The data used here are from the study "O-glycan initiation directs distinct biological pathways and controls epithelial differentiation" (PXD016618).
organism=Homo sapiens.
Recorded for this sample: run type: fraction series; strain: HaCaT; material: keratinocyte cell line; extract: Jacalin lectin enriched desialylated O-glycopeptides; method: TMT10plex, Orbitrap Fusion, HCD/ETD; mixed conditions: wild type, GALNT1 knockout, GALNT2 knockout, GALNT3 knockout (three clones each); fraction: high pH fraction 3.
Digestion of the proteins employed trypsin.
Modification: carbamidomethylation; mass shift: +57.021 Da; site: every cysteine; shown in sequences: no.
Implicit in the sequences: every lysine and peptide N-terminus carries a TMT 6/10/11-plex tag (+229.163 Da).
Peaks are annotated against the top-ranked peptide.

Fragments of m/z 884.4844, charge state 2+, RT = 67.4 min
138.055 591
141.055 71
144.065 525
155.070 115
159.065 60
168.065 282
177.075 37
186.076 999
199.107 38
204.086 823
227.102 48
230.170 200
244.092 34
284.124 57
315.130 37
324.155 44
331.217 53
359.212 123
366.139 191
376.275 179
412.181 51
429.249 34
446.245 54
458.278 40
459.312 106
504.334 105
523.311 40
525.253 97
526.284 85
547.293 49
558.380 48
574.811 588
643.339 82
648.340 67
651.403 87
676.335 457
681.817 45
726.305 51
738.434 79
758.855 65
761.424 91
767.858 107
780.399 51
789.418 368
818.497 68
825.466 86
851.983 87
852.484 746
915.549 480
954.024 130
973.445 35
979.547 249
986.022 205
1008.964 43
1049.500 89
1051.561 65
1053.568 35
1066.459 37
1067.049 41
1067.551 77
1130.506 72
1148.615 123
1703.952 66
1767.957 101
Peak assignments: intact tag = 230.17, a1 = 331.22, b1 = 359.21, y1 = 376.28, b2 = 446.25, y2-CH4SO = 459.31, y2 = 523.31, b3 = 547.29, y3-CH4SO = 558.38, a4 = 648.34, b4 = 676.34, a5 = 761.42, b5 = 789.42, y5-CH4SO = 818.50, parent-CH4SO^2 = 852.48, y6-CH4SO = 915.55, y6 = 979.55, parent = 1767.96
Putative peptide: ESTEIPPYVM(+15.99)K
Confidence: confident, 99%
Molecular formula: C74[13C]8H132N14[15N]2O24S
Monoisotopic mass: 1766.9530 Da
Precursor error: +0.7 ppm
Share of listed intensity explained: 34%
Backbone bonds with an ion: 7 of 10
Organism: Homo sapiens
Measured neutral mass: 1766.954 Da
Order not fixed by the main ion series: P6-V9